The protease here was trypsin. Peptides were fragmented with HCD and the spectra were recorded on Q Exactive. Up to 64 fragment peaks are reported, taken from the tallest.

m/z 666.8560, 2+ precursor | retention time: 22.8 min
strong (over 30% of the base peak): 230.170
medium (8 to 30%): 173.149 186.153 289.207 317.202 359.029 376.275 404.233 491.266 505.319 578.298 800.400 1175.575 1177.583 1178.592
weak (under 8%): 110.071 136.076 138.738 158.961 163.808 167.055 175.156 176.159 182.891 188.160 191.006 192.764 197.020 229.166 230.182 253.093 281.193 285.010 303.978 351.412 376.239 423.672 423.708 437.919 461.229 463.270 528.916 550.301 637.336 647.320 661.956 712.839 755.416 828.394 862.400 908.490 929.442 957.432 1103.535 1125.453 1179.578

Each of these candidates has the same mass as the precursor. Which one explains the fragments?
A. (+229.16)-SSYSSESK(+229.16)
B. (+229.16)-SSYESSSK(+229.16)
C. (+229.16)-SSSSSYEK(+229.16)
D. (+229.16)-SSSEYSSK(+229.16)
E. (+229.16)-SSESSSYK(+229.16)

The answer is (+229.16)-SSSSSYEK(+229.16), option C. The b and y ion matches total 4 for A, 4 for B, 9 for C, 5 for D and 4 for E.

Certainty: 99%
Assigned peaks:
* 230.170 = tag ion
* 376.275 = y1
* 317.202 = b1
* 578.298 = b4
* 491.266 = b3
* 505.319 = y2
* 404.233 = b2
* 289.207 = a1
* 800.400 = a6
* 463.270 = a3
* 376.239 = a2
* 550.301 = a4
* 755.416 = y4
* 828.394 = b6
* 957.432 = b7
* 647.320 = b5-H2O
* 929.442 = a7
* 136.076 = imm Y